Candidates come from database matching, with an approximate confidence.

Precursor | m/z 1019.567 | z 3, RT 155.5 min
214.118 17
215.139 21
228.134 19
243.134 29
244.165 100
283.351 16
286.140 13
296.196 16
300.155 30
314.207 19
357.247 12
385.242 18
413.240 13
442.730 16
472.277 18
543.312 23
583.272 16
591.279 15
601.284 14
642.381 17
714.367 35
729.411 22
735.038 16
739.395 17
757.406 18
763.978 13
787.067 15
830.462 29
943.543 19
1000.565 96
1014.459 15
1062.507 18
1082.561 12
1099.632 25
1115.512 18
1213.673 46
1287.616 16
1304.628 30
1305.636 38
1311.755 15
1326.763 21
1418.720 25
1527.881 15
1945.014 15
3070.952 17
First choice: IEGITAEFSNLELLSLINVGLTSVADIPK
ID confidence: 0.99
Chemical formula: C138H230N32O45
Share of listed intensity explained: 73%
Backbone bonds with an ion: 18 of 28
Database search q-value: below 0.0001
Protein's organism: Dicentrarchus labrax
Observed mass: 3055.679 Da
Residues the ladder does not order: I1-E2, T5-E7, F8-N10, L11-E12, L13-L16, P28-K29
Annotation:
214.118 17 internal-NV
215.139 21 a2
228.134 19 internal-NL
243.134 29 b2
244.165 100 y2
283.351 16 ?
286.140 13 internal-VAD
296.196 16 internal-LLS-18
300.155 30 b3
314.207 19 internal-LLS
357.247 12 y3
385.242 18 a4
413.240 13 b4
442.730 16 ?
472.277 18 y4
543.312 23 y5
583.272 16 ?
591.279 15 ?
601.284 14 ?
642.381 17 y6
714.367 35 b7
729.411 22 y7
735.038 16 ?
739.395 17 ?
757.406 18 ?
763.978 13 ?
787.067 15 ?
830.462 29 y8
943.543 19 y9
1000.565 96 y10
1014.459 15 ?
1062.507 18 b10
1082.561 12 ?
1099.632 25 y11
1115.512 18 ?
1213.673 46 y12
1287.616 16 b12-17
1304.628 30 b12
1305.636 38 b12 13C
1311.755 15 ?
1326.763 21 y13
1418.720 25 ?
1527.881 15 ?
1945.014 15 ?
3070.952 17 ?

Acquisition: The biological source of the sample is Dicentrarchus labrax. Sample conditions: material: liver; time: 85 days of feeding. Enzyme used for proteolysis: trypsin. The instrument was Q Exactive.